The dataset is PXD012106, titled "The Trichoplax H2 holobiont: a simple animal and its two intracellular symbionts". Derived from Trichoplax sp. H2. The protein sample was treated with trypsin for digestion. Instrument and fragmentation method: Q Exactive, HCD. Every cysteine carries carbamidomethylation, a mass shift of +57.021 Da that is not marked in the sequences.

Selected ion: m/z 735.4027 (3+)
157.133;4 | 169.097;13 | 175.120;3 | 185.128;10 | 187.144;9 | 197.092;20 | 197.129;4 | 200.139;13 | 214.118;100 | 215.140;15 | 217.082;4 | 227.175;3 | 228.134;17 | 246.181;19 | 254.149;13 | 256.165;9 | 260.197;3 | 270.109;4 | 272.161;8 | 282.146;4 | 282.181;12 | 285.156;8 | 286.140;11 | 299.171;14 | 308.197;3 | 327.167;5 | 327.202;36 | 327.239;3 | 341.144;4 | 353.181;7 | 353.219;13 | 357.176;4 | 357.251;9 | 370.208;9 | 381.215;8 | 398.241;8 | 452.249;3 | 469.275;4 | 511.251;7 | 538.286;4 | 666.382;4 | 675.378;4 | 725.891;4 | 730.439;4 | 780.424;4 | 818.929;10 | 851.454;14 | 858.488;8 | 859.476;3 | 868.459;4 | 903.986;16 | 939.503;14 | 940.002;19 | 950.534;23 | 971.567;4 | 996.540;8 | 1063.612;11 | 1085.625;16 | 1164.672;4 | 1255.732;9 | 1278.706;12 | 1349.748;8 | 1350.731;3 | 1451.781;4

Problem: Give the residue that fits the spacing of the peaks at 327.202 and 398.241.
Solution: Peak-to-peak difference 71.039; matches alanine (A), residue mass 71.037.

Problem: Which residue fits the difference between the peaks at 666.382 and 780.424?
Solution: Subtraction gives 114.042, which matches the residue mass of asparagine (N) (114.043).

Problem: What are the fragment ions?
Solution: 246.181 is y2+; 538.286 is y4+; 666.382 is y5+; 780.424 is y6+; 851.454 is y7+; 950.534 is y8+; 1063.612 is y9+; 1164.672 is y10+; 1278.706 is y11+; 1349.748 is y12+; 675.378 is y12++; 725.891 is y13++; 818.929 is y15++; 868.459 is y16++; 903.986 is y17++; 939.503 is y18++; 214.118 is b2+; 327.202 is b3+; 398.241 is b4+; 469.275 is b5+; 197.092 is b2-NH3+; 381.215 is b4-NH3+; 452.249 is b5-NH3+; 157.133 is int. LA-CO; 185.128 is int. LA; 187.144 is int. TI-CO; 197.129 is int. TI-H2O; 200.139 is int. NL-CO; 215.140 is int. TI; 228.134 is int. NL; 256.165 is int. LAA; 285.156 is int. VAN; 286.140 is int. AVD; 299.171 is int. NLA; 357.176 is int. AAVD; 370.208 is int. NLAA; 940.002 is y18++ isotope

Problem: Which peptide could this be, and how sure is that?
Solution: VNLAAVDATANTIVANKYEVK - 0.99

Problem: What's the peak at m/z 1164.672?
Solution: It is y10+ at m/z 1164.672: the last 10 residues (TIVANKYEVK), charge 1+.